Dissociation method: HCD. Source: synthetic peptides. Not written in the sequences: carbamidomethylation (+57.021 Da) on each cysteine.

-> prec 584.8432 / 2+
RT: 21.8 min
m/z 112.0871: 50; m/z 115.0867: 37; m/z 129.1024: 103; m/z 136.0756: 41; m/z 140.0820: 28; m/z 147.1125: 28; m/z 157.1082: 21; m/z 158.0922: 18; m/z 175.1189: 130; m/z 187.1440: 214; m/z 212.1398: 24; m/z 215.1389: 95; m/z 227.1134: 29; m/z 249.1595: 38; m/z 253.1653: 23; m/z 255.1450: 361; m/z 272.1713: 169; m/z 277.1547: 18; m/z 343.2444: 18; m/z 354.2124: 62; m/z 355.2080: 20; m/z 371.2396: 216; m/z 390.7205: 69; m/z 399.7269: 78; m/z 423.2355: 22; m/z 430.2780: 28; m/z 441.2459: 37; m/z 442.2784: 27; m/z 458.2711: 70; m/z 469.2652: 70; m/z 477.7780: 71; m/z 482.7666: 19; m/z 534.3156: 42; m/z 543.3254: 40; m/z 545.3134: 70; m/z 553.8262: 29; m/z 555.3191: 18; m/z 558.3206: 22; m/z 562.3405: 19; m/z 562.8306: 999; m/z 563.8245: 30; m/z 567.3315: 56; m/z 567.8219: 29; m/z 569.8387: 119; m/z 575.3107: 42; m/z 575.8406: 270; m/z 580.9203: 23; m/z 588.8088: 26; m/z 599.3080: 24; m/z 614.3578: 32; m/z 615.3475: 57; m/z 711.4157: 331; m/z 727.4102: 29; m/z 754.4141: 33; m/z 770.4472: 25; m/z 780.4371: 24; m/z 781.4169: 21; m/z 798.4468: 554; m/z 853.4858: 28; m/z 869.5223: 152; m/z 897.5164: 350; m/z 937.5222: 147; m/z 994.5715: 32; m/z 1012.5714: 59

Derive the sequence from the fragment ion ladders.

A neutral mass of 1167.672 Da follows from the precursor at m/z 584.8432 with charge 2+.

Stepping through the y ions from the C-terminus, beginning from water plus a proton (19.018):
y1 175.1189: +156.1011 = R
y2 272.1713: +97.0524 = P
y4 442.2784: +170.1071 = perhaps A + V, or G + L/I (order unknown)
y5 543.3254: +101.0470 = T
y6 614.3578: +71.0324 = A
y7 711.4157: +97.0579 = P
Taking the last y ion from MH+ leaves 457.26 = residues left unassigned

b ions: N-terminus first, starting mass one proton (1.007):
b2 215.1389: +214.1316 = perhaps L/I + T (order unknown)
b3 371.2396: +156.1007 = R
b4 458.2711: +87.0315 = S
b5 555.3191: +97.0480 = P
b7 727.4102: +172.0911 = perhaps A + T (order unknown)
b8 798.4468: +71.0366 = A
b9 897.5164: +99.0696 = V
b10 994.5715: +97.0551 = P
From the last b ion up to MH+ less water: 156.10 = R

These singly charged ions give only part of the sequence: (214.1316 Da)RSPATAVPR.

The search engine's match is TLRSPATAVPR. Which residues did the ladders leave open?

214.1316: TL, 214.132 by calculation
Total: 1167.672 Da calculated, 1167.672 Da from the precursor.

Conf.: very strong, 99%
Fragment ions: b8 (798.4468), y2-NH3 (255.1450), b9 (897.5164), y7 (711.4157), precursor-H2O++ (575.8406), b3 (371.2396), a2 (187.1440), y2 (272.1713), a9 (869.5223), y9-NH3 (937.5222), y1 (175.1189), b2 (215.1389), b8++ (399.7269), y9++ (477.7780), y9-NH3++ (469.2652), b4 (458.2711), b8-H2O++ (390.7205), b3-NH3 (354.2124), R-NH3 immonium (112.0871), y10++ (534.3156), y5 (543.3254), b4-NH3 (441.2459), b10 (994.5715), y6 (614.3578), b7 (727.4102), a4 (430.2780), y4 (442.2784), a8 (770.4472), b8-H2O (780.4371), b8-NH3 (781.4169), y1-H2O (157.1082), y1-NH3 (158.0922), b5 (555.3191), a3 (343.2444)